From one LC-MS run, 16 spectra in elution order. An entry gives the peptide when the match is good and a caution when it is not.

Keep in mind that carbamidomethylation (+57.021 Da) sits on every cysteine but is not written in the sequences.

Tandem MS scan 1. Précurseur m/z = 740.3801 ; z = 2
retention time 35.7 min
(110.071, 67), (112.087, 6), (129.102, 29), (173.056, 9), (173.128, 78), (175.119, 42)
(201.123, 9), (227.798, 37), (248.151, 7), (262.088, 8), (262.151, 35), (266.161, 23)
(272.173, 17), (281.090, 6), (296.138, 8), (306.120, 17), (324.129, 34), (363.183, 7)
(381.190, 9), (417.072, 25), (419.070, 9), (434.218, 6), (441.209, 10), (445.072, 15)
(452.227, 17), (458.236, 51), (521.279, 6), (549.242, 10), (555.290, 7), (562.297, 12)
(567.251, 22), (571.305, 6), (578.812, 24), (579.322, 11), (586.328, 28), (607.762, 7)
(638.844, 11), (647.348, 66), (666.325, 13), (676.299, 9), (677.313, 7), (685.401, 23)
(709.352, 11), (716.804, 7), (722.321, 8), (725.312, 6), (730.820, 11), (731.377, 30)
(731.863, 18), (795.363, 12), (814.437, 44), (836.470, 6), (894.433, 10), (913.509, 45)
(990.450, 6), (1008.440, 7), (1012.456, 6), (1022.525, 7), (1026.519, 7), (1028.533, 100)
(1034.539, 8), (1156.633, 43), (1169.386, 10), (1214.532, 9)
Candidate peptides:
1) ADHKDVEVKPADR (firm, 99%)
Intensity explained: 61%
Bonds covered: 9 of 12
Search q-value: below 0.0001
Organism: Mus musculus
Order not fixed by the main ion series: A1-D2, P10-D12
What each peak is: 175.119 y1 | 458.236 y4 | 586.328 y5 | 685.401 y6 | 814.437 y7 | 913.509 y8 | 1028.533 y9 | 1156.633 y10 | 647.348 y11++ | 324.129 b3 | 452.227 b4 | 567.251 b5 | 666.325 b6 | 795.363 b7 | 894.433 b8 | 1022.525 b9 | 441.209 y4-NH3 | 306.120 b3-H2O | 434.218 b4-H2O | 549.242 b5-H2O | 296.138 a3 | 731.377 p-H2O++ | 731.863 p-NH3++ | 266.161 internal HK | 381.190 internal DHK | 110.071 imm(H) | 112.087 imm(R-NH3)

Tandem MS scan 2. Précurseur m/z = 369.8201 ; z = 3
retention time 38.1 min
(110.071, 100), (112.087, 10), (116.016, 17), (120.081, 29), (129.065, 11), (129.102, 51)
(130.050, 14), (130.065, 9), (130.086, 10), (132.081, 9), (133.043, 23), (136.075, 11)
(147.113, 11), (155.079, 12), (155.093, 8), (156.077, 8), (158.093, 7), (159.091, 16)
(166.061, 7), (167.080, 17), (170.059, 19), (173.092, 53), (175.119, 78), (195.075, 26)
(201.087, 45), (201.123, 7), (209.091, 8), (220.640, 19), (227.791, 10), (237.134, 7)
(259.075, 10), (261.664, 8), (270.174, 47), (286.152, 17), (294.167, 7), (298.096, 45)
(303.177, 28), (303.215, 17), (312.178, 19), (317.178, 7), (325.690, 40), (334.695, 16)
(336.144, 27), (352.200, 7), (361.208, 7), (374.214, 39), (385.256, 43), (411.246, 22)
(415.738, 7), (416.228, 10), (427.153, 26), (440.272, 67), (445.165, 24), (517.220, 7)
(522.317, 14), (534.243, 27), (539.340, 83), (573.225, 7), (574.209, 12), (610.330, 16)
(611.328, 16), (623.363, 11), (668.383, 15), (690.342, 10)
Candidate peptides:
1) HCFECAQR (firm, 99%)
Intensity explained: 34%
Bonds covered: 6 of 7
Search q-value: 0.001
Organism: Mus musculus
Order not fixed by the main ion series: H1-C2
What each peak is: 175.119 y1 | 303.177 y2 | 374.214 y3 | 534.243 y4 | 298.096 b2 | 445.165 b3 | 574.209 b4 | 158.093 y1-NH3 | 286.152 y2-NH3 | 517.220 y4-NH3 | 427.153 b3-H2O | 110.071 imm(H) | 112.087 imm(R-NH3) | 120.081 imm(F) | 133.043 imm(C(cam))

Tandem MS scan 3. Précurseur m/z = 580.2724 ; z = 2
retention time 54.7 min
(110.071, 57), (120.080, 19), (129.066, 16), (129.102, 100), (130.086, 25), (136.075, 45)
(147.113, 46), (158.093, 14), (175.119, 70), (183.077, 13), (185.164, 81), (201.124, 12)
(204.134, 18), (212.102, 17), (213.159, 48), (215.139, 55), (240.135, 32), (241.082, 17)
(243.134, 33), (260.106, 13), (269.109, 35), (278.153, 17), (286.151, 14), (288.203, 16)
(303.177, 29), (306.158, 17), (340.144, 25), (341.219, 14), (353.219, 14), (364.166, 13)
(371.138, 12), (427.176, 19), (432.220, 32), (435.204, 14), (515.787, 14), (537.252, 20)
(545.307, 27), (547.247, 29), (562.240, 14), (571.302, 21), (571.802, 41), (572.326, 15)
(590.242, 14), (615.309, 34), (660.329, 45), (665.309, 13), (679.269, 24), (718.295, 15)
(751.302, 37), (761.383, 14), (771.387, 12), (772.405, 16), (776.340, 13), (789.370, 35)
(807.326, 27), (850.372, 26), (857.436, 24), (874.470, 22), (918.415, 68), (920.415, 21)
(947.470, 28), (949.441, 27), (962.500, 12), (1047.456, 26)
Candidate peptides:
1) [Gln->pyro-Glu]-QKLQEDEMR (good, 90%)
Intensity explained: 15%
Bonds covered: 6 of 8
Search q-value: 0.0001
Organism: Mus musculus
Order not fixed by the main ion series: Q1-K2, E5-D6
What each peak is: 175.119 y1 | 306.158 y2 | 435.204 y3 | 679.269 y5 | 340.144 y5++ | 807.326 y6 | 920.415 y7 | 240.135 b2 | 353.219 b3 | 158.093 y1-NH3

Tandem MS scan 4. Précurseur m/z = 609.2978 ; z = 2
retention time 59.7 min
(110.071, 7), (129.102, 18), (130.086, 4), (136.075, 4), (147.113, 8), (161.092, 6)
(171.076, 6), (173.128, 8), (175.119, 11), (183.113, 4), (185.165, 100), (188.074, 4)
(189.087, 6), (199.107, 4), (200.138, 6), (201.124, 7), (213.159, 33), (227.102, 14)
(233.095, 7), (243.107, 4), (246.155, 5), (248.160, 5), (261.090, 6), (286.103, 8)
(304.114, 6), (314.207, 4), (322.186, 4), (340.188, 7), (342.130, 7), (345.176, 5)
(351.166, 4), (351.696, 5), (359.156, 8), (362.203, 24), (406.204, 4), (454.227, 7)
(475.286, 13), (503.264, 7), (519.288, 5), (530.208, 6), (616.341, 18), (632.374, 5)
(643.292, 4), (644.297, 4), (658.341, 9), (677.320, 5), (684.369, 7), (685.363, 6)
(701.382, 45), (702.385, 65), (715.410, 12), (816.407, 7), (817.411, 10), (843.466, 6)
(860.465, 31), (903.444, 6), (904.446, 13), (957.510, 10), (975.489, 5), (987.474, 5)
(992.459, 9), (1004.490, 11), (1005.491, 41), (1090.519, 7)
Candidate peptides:
1) MENQVLQEAR (good, 90%)
Intensity explained: 10%
Bonds covered: 6 of 9
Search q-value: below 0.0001
Organism: Mus musculus
Order not fixed by the main ion series: M1-E2, L6-E8
What each peak is: 175.119 y1 | 246.155 y2 | 616.341 y5 | 715.410 y6 | 843.466 y7 | 957.510 y8 | 261.090 b2 | 233.095 a2
Probable second peptide in the scan: LVTSDPEINTK/2 at m/z 608.82, with 147.113 y1 | 213.159 b2 | 248.160 y2 | 314.207 b3 | 362.203 y3 | 475.286 y4 | 701.382 y6 | 816.407 y7 | 903.444 y8 | 1004.490 y9

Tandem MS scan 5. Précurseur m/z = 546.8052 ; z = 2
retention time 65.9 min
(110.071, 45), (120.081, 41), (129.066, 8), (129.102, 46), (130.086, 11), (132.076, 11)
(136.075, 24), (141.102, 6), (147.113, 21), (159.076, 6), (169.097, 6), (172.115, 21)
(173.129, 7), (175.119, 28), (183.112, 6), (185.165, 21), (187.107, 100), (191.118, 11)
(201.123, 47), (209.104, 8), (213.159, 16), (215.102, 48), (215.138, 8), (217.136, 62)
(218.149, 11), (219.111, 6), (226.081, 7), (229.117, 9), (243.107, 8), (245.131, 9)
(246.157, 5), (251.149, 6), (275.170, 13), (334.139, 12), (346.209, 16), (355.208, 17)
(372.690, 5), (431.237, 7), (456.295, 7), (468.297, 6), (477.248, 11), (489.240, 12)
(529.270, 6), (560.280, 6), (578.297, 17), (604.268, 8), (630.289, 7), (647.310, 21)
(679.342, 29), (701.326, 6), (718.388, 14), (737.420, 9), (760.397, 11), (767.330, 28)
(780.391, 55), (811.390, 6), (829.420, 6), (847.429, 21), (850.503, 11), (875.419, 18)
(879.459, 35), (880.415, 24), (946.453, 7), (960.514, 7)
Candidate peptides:
1) NQIDLSFKK (good, 90%)
Intensity explained: 14%
Bonds covered: 3 of 8
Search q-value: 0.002
Organism: Mus musculus
Order not fixed by the main ion series: N1-Q2, D4-K8
What each peak is: 147.113 y1 | 737.420 y6 | 850.503 y7 | 243.107 b2 | 129.102 y1-H2O | 130.086 y1-NH3 | 246.157 y4-H2O++ | 226.081 b2-NH3 | 120.081 imm(F)
Probable second peptide in the scan: MLESYLHAK/2 at m/z 546.28, with 218.149 y2 | 245.131 b2 | 355.208 y3 | 468.297 y4 | 718.388 y6 | 847.429 y7 | 960.514 y8

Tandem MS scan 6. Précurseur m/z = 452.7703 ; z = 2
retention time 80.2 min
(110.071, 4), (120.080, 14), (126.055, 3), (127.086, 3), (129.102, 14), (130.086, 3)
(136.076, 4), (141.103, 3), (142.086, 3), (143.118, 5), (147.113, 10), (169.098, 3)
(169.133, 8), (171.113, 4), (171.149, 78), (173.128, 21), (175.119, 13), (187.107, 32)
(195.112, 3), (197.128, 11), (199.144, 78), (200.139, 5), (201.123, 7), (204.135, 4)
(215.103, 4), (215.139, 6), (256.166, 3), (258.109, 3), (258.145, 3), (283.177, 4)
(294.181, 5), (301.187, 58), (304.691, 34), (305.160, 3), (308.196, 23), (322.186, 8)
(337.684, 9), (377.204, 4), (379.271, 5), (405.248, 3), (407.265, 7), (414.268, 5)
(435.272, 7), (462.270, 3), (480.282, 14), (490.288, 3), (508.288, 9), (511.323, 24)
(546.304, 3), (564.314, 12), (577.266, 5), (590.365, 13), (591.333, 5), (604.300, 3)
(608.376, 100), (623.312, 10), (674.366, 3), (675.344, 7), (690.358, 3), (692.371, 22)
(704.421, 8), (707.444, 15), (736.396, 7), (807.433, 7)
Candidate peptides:
1) SLLTLTEK (good, 90%)
Intensity explained: 10%
Bonds covered: 5 of 7
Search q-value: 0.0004
Organism: Mus musculus
Order not fixed by the main ion series: S1-L2, T6-E7
What each peak is: 147.113 y1 | 377.204 y3 | 490.288 y4 | 591.333 y5 | 704.421 y6 | 201.123 b2 | 129.102 y1-H2O | 130.086 y1-NH3 | 258.145 y2-H2O | 173.128 a2
Probable second peptide in the scan: VVVPPLPGK/2 at m/z 453.29, with 199.144 b2 | 204.135 y2 | 301.187 y3 | 414.268 y4 | 511.323 y5 | 608.376 y6 | 707.444 y7

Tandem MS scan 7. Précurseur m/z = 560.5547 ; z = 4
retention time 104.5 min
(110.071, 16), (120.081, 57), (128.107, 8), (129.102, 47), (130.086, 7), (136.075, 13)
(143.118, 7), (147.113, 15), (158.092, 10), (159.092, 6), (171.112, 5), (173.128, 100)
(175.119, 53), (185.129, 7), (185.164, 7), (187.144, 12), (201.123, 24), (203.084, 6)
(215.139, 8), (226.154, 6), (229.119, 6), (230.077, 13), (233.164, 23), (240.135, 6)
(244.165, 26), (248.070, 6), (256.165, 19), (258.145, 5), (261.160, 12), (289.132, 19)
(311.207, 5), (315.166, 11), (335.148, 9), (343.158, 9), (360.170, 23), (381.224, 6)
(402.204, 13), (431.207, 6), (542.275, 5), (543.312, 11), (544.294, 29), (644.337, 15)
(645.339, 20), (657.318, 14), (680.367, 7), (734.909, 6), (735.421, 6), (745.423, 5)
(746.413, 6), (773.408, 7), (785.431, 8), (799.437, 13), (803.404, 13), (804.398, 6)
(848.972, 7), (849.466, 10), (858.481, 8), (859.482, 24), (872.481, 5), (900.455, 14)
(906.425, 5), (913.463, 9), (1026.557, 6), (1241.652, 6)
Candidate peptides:
1) TVGGDLVEKVDLIDKFEHPK (firm, 99%)
Intensity explained: 45%
Bonds covered: 12 of 19
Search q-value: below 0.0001
Organism: Mus musculus
Order not fixed by the main ion series: T1-V2, D5-L6, K9-V10, D11-I13, K15-E17
What each peak is: 147.113 y1 | 244.165 y2 | 381.224 y3 | 785.431 y6 | 900.455 y7 | 1241.652 y10 | 734.909 y12++ | 799.437 y13++ | 848.972 y14++ | 680.367 y18+++ | 201.123 b2 | 258.145 b3 | 315.166 b4 | 129.102 y1-H2O | 130.086 y1-NH3 | 226.154 y2-H2O | 240.135 b3-H2O | 173.128 a2 | 230.077 internal GGD | 542.275 internal KFEH | 110.071 imm(H) | 120.081 imm(F)

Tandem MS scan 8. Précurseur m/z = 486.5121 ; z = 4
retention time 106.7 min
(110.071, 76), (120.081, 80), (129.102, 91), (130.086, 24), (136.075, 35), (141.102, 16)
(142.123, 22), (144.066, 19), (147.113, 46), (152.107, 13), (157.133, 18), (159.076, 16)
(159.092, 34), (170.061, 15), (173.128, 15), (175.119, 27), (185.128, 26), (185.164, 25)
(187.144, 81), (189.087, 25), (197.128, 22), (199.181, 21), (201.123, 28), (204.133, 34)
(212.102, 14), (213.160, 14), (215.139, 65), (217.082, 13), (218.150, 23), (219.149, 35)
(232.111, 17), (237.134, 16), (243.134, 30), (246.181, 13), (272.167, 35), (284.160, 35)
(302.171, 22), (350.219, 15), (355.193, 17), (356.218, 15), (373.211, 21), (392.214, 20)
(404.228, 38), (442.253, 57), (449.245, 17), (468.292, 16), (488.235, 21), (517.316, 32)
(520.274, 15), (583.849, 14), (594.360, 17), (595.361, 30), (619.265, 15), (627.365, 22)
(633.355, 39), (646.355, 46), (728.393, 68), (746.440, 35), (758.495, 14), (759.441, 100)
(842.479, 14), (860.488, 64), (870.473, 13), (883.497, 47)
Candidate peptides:
1) TKEEMASALVHILQSTGK (firm, 99%)
Intensity explained: 32%
Bonds covered: 10 of 17
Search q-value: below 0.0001
Organism: Mus musculus
Order not fixed by the main ion series: T1-E4, M5-A6, A8-V10, S15-T16
What each peak is: 147.113 y1 | 204.133 y2 | 392.214 y4 | 520.274 y5 | 633.355 y6 | 746.440 y7 | 883.497 y8 | 442.253 y8++ | 583.849 y11++ | 627.365 y12++ | 728.393 y14++ | 488.235 b4 | 129.102 y1-H2O | 130.086 y1-NH3 | 350.219 internal LVH | 110.071 imm(H)
Probable second peptide in the scan: LTLELWAK/2 at m/z 487.29, with 215.139 b2 | 218.150 y2 | 404.228 y3 | 517.316 y4 | 646.355 y5 | 759.441 y6 | 860.488 y7

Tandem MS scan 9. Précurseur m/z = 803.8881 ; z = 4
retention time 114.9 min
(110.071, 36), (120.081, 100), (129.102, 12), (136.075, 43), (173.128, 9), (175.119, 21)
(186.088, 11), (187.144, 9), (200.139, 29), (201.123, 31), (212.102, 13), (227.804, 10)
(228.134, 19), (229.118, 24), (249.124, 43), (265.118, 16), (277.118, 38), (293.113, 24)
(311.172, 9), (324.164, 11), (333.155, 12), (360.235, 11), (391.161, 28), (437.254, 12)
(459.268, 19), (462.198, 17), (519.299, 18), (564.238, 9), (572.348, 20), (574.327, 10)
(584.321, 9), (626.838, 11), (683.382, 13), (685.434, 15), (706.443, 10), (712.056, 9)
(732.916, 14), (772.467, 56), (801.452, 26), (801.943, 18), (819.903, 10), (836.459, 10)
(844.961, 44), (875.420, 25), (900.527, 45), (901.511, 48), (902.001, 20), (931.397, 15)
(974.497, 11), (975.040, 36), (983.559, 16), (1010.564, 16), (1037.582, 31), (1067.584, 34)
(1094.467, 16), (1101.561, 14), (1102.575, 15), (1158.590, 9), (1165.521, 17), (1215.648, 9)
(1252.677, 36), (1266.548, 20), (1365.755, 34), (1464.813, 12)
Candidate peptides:
1) YEVNPNLINQFENKDLCFVGEDVDGKR (tentative, 60%)
2) none of these (tentative, 40%)
What each peak is: 175.119 y1 | 360.235 y3 | 574.327 y5 | 875.420 y8 | 974.497 y9 | 293.113 b2 | 265.118 a2 | 120.081 imm(F) | 136.075 imm(Y)
Probable second peptide in the scan: FENAFLSHVISQHQSLLGNIR/3 at m/z 804.09, with 277.118 b2 | 391.161 b3 | 459.268 y4 | 462.198 b4 | 572.348 y5 | 685.434 y6 | 772.467 y7 | 900.527 y8 | 1037.582 y9 | 1158.590 b10 | 1252.677 y11 | 1365.755 y12

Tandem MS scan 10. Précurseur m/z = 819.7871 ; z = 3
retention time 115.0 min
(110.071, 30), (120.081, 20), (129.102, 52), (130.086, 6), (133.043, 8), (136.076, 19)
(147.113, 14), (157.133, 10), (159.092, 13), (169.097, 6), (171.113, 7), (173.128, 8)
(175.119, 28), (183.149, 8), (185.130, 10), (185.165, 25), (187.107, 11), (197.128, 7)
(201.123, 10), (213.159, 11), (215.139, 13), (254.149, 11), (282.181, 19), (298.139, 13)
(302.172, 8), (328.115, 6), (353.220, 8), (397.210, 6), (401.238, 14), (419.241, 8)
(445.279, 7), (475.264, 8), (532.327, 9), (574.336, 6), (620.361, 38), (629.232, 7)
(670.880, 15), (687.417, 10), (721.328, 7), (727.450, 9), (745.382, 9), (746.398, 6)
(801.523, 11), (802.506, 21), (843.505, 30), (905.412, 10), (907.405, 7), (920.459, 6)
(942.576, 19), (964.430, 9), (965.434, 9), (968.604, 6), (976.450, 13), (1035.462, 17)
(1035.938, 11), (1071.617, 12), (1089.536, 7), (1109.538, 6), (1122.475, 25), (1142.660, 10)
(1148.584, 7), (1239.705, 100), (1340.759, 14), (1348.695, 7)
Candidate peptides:
1) KVVLEAADETTLKELAETLQQK (tentative, 60%)
2) none of these (tentative, 40%)
What each peak is: 147.113 y1 | 746.398 y6 | 129.102 y1-H2O | 130.086 y1-NH3
Probable second peptide in the scan: ALSVVYTPTFCQLACGQDGQLK/3 at m/z 819.41, with 185.130 b2 | 445.279 y4 | 745.382 y7 | 905.412 y8 | 976.450 y9 | 1089.536 y10

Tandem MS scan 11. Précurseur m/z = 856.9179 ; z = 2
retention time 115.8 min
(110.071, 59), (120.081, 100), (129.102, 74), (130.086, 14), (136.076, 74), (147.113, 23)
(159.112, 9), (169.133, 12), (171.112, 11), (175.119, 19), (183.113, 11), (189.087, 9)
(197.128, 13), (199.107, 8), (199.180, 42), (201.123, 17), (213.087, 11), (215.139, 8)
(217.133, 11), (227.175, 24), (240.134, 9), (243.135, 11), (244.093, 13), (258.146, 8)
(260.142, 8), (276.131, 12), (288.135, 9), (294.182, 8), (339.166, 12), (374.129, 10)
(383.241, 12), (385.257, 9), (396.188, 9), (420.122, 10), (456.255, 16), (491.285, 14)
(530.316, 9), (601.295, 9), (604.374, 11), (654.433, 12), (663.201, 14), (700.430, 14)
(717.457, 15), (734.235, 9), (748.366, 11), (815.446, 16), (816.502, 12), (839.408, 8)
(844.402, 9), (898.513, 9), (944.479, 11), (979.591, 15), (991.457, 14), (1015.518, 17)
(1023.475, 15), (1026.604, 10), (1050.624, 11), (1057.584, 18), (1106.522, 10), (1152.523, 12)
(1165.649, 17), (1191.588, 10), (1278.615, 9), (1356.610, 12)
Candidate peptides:
1) SVFTSSLFQMEPSPR (good, 90%)
Intensity explained: 18%
Bonds covered: 6 of 14
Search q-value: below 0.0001
Organism: Mus musculus
Order not fixed by the main ion series: S1-T4, S6-L7, Q9-E11, P12-P14
What each peak is: 175.119 y1 | 456.255 y4 | 844.402 y7 | 991.457 y8 | 1191.588 y10 | 1278.615 y11 | 159.112 a2 | 120.081 imm(F)

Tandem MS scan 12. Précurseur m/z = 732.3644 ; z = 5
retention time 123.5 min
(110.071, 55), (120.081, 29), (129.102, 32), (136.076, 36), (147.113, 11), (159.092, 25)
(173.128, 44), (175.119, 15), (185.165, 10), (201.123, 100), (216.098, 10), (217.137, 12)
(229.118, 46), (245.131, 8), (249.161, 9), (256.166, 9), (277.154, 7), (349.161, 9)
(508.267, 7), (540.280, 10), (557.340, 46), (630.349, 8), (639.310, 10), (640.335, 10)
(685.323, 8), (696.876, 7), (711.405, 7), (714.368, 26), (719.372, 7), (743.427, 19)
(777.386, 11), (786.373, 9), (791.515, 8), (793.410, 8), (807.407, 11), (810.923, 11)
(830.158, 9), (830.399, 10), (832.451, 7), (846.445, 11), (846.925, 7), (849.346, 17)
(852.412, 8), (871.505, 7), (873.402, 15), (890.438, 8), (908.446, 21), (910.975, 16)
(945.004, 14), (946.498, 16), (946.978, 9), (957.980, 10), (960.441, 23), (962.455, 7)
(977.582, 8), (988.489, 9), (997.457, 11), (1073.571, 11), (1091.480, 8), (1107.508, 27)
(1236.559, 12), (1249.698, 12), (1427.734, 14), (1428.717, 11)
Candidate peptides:
1) DLIPNHLSYYIYNHVAMWPEQSDKWPVSVR (good, 90%)
Intensity explained: 46%
Bonds covered: 9 of 29
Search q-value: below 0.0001
Organism: Mus musculus
Order not fixed by the main ion series: D1-L2, I3-H14, A16-M17, P19-Q21, S22-K24, P26-V29
What each peak is: 175.119 y1 | 557.340 y5 | 743.427 y6 | 1073.571 y9 | 1427.734 y12 | 714.368 y12++ | 807.407 y13++ | 908.446 y15++ | 957.980 y16++ | 229.118 b2 | 201.123 a2 | 216.098 internal QS | 249.161 internal YI-CO | 277.154 internal YI | 349.161 internal PNH | 110.071 imm(H) | 136.076 imm(Y) | 159.092 imm(W)

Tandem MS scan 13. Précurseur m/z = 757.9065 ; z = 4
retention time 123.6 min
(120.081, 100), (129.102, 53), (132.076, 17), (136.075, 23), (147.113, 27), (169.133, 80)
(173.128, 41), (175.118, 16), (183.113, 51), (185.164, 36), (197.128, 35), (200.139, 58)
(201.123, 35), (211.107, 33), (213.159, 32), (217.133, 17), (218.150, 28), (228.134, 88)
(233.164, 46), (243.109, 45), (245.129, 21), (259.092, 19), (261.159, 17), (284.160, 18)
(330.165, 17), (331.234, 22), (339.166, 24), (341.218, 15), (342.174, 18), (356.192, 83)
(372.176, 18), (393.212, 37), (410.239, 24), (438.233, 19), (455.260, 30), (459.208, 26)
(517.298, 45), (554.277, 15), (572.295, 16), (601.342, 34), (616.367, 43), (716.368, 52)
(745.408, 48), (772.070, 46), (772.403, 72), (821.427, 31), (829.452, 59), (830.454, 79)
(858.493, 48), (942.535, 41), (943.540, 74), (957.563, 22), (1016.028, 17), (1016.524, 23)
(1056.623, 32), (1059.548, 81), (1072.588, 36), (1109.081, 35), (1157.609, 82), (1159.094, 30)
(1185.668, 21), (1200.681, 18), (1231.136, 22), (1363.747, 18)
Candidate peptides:
1) LNQVIFPVSYNDKFYKDVLEVGELAK (firm, 99%)
Intensity explained: 69%
Bonds covered: 19 of 25
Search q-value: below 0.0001
Organism: Mus musculus
Order not fixed by the main ion series: L1-N2, Y10-F14, G22-E23
What each peak is: 147.113 y1 | 218.150 y2 | 331.234 y3 | 517.298 y5 | 616.367 y6 | 745.408 y7 | 858.493 y8 | 957.563 y9 | 1072.588 y10 | 1200.681 y11 | 1363.747 y12 | 1016.028 y17++ | 1059.548 y18++ | 1109.081 y19++ | 1157.609 y20++ | 772.070 y20+++ | 1231.136 y21++ | 228.134 b2 | 356.192 b3 | 455.260 b4 | 129.102 y1-H2O | 201.123 y2-NH3 | 211.107 b2-NH3 | 339.166 b3-NH3 | 438.233 b4-NH3 | 200.139 a2 | 169.133 internal PV-CO | 185.164 internal VI-CO | 197.128 internal PV | 213.159 internal VI | 217.133 internal FP-CO | 233.164 internal IF-CO | 243.109 internal NQ | 245.129 internal FP | 261.159 internal IF | 284.160 internal PVS | 341.218 internal QVI | 342.174 internal NQV | 120.081 imm(F) | 136.075 imm(Y) | 772.403 y20+++ M+1 | 1016.524 y17++ M+1

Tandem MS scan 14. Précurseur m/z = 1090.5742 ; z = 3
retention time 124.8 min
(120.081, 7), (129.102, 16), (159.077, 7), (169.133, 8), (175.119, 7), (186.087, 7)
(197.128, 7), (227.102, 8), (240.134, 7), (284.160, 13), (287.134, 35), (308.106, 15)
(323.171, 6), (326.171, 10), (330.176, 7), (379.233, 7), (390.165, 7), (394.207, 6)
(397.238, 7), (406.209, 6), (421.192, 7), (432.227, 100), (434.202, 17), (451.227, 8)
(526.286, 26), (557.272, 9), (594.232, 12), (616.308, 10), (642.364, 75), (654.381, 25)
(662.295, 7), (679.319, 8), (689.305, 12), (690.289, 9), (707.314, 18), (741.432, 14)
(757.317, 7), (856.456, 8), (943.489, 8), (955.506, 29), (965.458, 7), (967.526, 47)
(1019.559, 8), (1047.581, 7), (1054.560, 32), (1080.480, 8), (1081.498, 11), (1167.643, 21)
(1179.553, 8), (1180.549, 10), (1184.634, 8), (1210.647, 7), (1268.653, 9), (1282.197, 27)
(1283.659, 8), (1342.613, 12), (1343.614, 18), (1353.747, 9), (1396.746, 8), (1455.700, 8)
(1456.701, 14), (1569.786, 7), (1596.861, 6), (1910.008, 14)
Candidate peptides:
1) TGQFCLPVSLEKPPQAYSVLSPEVPLPGMK (good, 90%)
Intensity explained: 73%
Bonds covered: 14 of 29
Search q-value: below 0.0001
Organism: Mus musculus
Order not fixed by the main ion series: T1-G2, P7-E11, P13-Y17, S18-V19, P22-E23, P25-L26, P27-K30
What each peak is: 432.227 y4 | 642.364 y6 | 741.432 y7 | 967.526 y9 | 1054.560 y10 | 1167.643 y11 | 1353.747 y13 | 1910.008 y18 | 955.506 y18++ | 1019.559 y19++ | 1282.197 y24++ | 159.077 b2 | 287.134 b3 | 434.202 b4 | 594.232 b5 | 707.314 b6 | 129.102 y1-H2O | 689.305 b6-H2O | 690.289 b6-NH3 | 406.209 a4 | 679.319 a6 | 169.133 internal PV-CO | 186.087 internal GQ | 197.128 internal PV | 227.102 internal PE | 284.160 internal PVS | 308.106 internal FC | 323.171 internal PPQ | 326.171 internal PEV | 394.207 internal PPQA | 421.192 internal FCL | 526.286 internal PVSLE | 557.272 internal PPQAY | 654.381 internal PVSLEK | 120.081 imm(F)

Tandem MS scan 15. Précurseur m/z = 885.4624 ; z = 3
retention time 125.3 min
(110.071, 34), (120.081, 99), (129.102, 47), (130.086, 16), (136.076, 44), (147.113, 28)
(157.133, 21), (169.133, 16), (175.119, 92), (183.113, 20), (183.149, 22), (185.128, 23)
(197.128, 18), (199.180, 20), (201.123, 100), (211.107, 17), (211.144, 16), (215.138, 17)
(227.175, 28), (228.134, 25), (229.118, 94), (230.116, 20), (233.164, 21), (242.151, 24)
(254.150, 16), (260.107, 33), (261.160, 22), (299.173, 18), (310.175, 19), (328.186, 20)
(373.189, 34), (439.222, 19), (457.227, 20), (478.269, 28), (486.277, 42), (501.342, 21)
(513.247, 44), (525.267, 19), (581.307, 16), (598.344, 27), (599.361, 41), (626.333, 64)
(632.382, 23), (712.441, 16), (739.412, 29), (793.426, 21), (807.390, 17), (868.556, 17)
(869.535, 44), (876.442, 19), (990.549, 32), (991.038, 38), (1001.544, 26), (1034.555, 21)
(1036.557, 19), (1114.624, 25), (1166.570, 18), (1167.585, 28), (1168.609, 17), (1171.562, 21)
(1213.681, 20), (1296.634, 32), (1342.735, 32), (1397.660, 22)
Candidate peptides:
1) EVVEMSPLENAIEVLENKNQQLK (good, 90%)
Intensity explained: 30%
Bonds covered: 9 of 22
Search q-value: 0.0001
Organism: Mus musculus
Order not fixed by the main ion series: E1-V2, M5-S6, P7-I12, E16-L22
What each peak is: 147.113 y1 | 1001.544 y8 | 1114.624 y9 | 1213.681 y10 | 1342.735 y11 | 990.549 y17++ | 229.118 b2 | 328.186 b3 | 457.227 b4 | 129.102 y1-H2O | 130.086 y1-NH3 | 598.344 y10-H2O++ | 211.107 b2-H2O | 310.175 b3-H2O | 439.222 b4-H2O | 201.123 a2 | 299.173 internal NAI | 525.267 internal PLENA

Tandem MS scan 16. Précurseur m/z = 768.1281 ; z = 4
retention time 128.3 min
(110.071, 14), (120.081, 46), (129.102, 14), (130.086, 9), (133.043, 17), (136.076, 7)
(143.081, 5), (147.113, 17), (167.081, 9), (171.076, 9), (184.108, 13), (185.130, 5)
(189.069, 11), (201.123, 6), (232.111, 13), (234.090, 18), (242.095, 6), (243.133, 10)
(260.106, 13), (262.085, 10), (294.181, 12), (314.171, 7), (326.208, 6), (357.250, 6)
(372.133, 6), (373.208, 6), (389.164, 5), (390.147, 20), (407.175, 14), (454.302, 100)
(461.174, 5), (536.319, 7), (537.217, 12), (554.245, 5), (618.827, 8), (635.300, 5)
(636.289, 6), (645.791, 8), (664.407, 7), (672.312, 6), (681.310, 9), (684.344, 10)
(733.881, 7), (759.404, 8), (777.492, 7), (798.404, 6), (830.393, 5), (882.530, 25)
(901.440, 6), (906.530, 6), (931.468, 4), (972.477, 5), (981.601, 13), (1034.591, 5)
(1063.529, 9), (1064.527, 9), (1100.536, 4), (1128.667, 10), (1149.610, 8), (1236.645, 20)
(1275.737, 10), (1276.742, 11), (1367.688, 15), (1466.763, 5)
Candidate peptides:
1) CTQALYHSSIEALEVMSDQELKELFK (firm, 99%)
Intensity explained: 48%
Bonds covered: 15 of 25
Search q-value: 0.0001
Organism: Mus musculus
Order not fixed by the main ion series: C1-T2, A4-E11, K22-L24
What each peak is: 147.113 y1 | 294.181 y2 | 664.407 y5 | 777.492 y6 | 906.530 y7 | 1034.591 y8 | 1149.610 y9 | 1236.645 y10 | 618.827 y10++ | 1367.688 y11 | 684.344 y11++ | 1466.763 y12 | 733.881 y12++ | 798.404 y13++ | 262.085 b2 | 390.147 b3 | 645.791 b11++ | 681.310 b12++ | 129.102 y1-H2O | 130.086 y1-NH3 | 372.133 b3-H2O | 672.312 b12-H2O++ | 133.043 a1 | 234.090 a2 | 185.130 internal AL | 201.123 internal SI | 243.133 internal IE | 314.171 internal IEA | 110.071 imm(H) | 120.081 imm(F) | 136.076 imm(Y)
Probable second peptide in the scan: QMFFVISLDPPIK/2 at m/z 767.92, with 260.106 b2 | 357.250 y3 | 407.175 b3 | 454.302 y4 | 554.245 b4 | 882.530 y8 | 981.601 y9 | 1128.667 y10 | 1275.737 y11

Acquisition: Taxon: Mus musculus. The proteins had been digested by trypsin. The spectra come from Orbitrap Exploris 480, and fragmentation was by HCD.